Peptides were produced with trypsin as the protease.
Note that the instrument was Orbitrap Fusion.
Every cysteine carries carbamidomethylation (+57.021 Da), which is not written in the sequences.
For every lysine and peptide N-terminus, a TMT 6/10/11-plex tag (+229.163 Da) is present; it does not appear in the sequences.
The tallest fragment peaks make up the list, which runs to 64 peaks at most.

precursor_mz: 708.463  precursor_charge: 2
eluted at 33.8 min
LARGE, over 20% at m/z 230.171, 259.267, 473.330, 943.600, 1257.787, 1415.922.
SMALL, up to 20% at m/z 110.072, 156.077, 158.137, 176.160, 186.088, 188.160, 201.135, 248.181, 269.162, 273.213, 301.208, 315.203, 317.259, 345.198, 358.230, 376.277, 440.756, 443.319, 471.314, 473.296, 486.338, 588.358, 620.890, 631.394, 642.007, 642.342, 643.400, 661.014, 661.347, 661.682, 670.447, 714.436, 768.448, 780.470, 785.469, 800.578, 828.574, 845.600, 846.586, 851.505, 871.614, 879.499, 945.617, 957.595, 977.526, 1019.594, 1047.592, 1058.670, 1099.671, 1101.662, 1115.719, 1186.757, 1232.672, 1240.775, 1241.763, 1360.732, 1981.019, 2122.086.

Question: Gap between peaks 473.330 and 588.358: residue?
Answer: Subtraction gives 115.028, which matches the residue mass of aspartate (D) (115.027).

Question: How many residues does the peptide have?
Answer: The peptide is 7 residues long.

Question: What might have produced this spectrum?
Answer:
- AGLKDPK (prob. 0.99)

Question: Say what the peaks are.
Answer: {"376.277": "y(1)", "473.330": "y(2)", "588.358": "y(3)", "945.617": "y(4)", "1115.719": "y(6)", "301.208": "b(1)", "358.230": "b(2)", "471.314": "b(3)", "828.574": "b(4)", "943.600": "b(5)", "273.213": "a(1)", "443.319": "a(3)", "800.578": "a(4)", "1415.922": "precursor", "643.400": "internal GLKD", "230.171": "whole tag"}